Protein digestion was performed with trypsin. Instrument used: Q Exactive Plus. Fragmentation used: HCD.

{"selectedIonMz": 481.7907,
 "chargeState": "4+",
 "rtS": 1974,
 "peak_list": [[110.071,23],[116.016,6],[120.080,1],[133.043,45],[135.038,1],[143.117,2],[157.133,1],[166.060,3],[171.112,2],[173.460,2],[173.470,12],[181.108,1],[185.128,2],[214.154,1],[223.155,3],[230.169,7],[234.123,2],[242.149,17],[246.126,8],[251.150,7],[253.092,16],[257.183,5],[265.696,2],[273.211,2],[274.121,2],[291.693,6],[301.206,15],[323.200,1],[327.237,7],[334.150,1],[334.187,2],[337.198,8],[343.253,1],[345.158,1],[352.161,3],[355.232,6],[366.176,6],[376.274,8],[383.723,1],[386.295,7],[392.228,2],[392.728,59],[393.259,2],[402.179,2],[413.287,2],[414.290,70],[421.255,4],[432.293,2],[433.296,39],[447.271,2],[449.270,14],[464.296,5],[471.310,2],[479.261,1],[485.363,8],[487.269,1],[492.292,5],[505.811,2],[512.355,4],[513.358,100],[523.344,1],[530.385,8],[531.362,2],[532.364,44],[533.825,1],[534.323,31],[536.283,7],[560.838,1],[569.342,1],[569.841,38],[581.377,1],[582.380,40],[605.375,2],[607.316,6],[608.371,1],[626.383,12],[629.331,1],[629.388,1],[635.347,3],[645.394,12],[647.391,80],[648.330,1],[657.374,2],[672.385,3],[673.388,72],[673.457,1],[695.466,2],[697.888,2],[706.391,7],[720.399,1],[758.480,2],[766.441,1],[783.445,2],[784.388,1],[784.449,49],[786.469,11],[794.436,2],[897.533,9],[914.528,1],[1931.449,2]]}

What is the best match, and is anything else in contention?
[+229.1629]-ALVC[+57.0215]IAGIIHDVGK[+229.1629]
Match probability: 99%

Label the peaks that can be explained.
110.071 [immonium H], 133.043 [immonium C(cam)], 143.117 [internal GI-CO], 157.133 [internal IA-CO], 171.112 [internal GI], 185.128 [internal IA], 223.155 [internal IH-CO], 230.169 [tag ion], 242.149 [internal IAG], 246.126 [internal C[+57.0215]I-CO], 251.150 [internal IH], 253.092 [internal HD], 273.211 [a1], 274.121 [internal C[+57.0215]I], 301.206 [b1], 345.158 [internal C[+57.0215]IA], 352.161 [internal HDV], 355.232 [internal IAGI], 366.176 [internal IHD], 376.274 [y1], 383.723 [y5-H2O++], 386.295 [a2], 392.728 [y5++], 402.179 [internal C[+57.0215]IAG], 414.290 [b2], 421.255 [internal GIIH], 433.296 [y2], 449.270 [y6++], 479.261 [internal IIHD], 485.363 [a3], 505.811 [y7++], 513.358 [b3], 532.364 [y3], 534.323 [y8++], 560.838 [y9-H2O++], 569.841 [y9++], 626.383 [y10++], 645.394 [a4], 647.391 [y4], 673.388 [b4], 697.888 [y11-NH3++], 706.391 [y11++], 758.480 [a5], 766.441 [y5-H2O], 784.449 [y5], 786.469 [b5], 897.533 [y6], 914.528 [b7]

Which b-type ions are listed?
b1, b2, b3, b4, b5 and b7.

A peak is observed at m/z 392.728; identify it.
m/z 392.728 is assigned as y5++, that is, the last 5 residues (HDVGK), charge 2+.